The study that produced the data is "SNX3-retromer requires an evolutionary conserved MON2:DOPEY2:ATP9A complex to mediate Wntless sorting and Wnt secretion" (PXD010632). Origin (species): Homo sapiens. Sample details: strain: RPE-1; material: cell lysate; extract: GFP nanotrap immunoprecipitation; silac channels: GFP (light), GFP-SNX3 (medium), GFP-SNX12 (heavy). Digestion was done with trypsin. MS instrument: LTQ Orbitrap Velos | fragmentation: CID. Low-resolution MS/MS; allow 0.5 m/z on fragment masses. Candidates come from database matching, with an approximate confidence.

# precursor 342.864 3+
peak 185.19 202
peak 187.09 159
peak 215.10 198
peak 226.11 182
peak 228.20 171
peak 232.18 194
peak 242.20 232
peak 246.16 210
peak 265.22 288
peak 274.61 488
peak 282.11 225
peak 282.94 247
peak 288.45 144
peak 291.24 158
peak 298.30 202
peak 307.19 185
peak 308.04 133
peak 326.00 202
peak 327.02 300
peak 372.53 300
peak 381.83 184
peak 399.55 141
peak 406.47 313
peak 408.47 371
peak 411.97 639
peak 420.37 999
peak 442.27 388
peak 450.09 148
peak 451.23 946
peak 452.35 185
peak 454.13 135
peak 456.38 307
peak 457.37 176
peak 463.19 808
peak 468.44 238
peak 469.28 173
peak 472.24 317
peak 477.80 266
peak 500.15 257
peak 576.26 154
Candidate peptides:
* R(+6)QGDIWNK(+4), 0.90
Mods: a heavy SILAC label on R1 and a SILAC label on K8
Chemical formula: C38[13C]6H65[2H]4N15O13
Bonds covered: 4 of 7
Protein: Stalled ribosome sensor GCN1 (GCN1, Q92616)
Location: 134-141
Fragment matches:
  265.22 y2
  451.23 y3
  282.94 y4++
  291.24 b2
  463.19 b4
  232.18 b4++
  576.26 b5
  381.83 b6++
  452.35 y3 isotope